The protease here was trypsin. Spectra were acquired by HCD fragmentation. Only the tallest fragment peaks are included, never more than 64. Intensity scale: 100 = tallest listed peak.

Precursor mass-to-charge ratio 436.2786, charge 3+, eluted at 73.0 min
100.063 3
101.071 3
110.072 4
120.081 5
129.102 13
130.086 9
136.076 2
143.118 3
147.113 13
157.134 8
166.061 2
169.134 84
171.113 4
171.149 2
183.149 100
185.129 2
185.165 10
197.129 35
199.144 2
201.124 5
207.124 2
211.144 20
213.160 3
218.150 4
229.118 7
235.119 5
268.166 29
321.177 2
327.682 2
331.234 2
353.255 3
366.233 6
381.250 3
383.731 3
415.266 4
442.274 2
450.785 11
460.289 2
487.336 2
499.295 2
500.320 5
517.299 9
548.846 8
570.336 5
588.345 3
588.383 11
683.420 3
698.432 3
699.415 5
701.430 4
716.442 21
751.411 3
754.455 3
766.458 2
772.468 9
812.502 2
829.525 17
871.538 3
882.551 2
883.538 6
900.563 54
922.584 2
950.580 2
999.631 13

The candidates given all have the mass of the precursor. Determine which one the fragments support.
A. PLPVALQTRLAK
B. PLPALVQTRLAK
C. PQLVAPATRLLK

The answer is A. In terms of matched b and y ions, the counts are 14 for A, 10 for B and 1 for C.

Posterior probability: 99%
Ion assignments:
ion	m/z
imm. Q	101.071
y1-H2O+	129.102
y1-NH3+	130.086
internal VA-CO	143.118
y1+	147.113
internal AL-CO	157.134
internal PV-CO	169.134
internal VA	171.113
a2+	183.149
internal AL	185.129
internal PV	197.129
y2-NH3+	201.124
b2+	211.144
y2+	218.150
internal PVA	268.166
y3+	331.234
y10+++	366.233
internal LPVA	381.250
y7++	415.266
y8-NH3++	442.274
y8++	450.785
b5-H2O+	460.289
y4+	487.336
y9++	500.320
y10++	548.846
y5+	588.383
y6-H2O+	698.432
y6-NH3+	699.415
b7-H2O+	701.430
y6+	716.442
y7-NH3+	812.502
y7+	829.525
y8-H2O+	882.551
y8-NH3+	883.538
y8+	900.563
y9+	999.631